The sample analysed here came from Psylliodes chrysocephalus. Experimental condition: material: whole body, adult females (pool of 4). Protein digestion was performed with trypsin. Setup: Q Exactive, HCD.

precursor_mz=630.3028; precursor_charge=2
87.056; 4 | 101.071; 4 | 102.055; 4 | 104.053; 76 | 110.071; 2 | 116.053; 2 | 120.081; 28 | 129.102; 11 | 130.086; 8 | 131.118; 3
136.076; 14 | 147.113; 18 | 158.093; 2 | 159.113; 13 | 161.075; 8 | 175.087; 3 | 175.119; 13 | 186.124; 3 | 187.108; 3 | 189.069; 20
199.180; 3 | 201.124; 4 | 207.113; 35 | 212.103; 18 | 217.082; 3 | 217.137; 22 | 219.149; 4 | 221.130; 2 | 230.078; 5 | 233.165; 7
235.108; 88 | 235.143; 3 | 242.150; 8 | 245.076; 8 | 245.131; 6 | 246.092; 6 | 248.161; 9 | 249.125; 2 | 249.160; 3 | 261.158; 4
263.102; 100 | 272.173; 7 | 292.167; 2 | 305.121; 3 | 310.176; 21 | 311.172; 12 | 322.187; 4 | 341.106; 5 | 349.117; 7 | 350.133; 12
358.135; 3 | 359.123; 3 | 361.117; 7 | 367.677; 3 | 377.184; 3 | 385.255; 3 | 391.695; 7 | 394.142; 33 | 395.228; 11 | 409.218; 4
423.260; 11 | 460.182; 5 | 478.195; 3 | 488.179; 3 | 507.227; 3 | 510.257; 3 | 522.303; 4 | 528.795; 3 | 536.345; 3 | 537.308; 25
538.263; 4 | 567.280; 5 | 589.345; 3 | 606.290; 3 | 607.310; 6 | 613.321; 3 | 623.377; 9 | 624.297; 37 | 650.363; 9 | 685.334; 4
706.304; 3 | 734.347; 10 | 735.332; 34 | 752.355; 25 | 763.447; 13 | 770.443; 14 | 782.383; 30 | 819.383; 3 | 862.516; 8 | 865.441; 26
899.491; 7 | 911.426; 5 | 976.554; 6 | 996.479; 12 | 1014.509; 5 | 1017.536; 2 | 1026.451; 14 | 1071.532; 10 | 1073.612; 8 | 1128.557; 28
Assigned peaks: y1 (147.113); y2 (310.176); y3 (423.260); y4 (536.345); y5 (623.377); y6 (770.443); y7 (899.491); y8 (1014.509); y9 (1071.532); y10 (1128.557); b2 (189.069); b3 (246.092); b4 (361.117); y1-H2O (129.102); y1-NH3 (130.086); y2-H2O (292.167); a2 (161.075); GGD internal (230.078); GGDE internal (359.123); imm. E (102.055); imm. M (104.053); imm. F (120.081); imm. Y (136.076)
ID: MGGDEFSLIYK
Reliability: 0.99
Not ruled out: none in contention
Modified residues: none
Molecular formula: C57H86N12O18S
Theoretical neutral mass: 1258.5904 Da
Precursor mass error: +0.5 ppm
Bonds covered: 10 of 10
Likely interfering peptide: DFMIQGGDFTK [z=2] - y2 (248.161); b2 (263.102); b3 (394.142); y3 (395.228); b4 (507.227); y4 (510.257); y5 (567.280); y6 (624.297); y7 (752.355); y8 (865.441); y9 (996.479)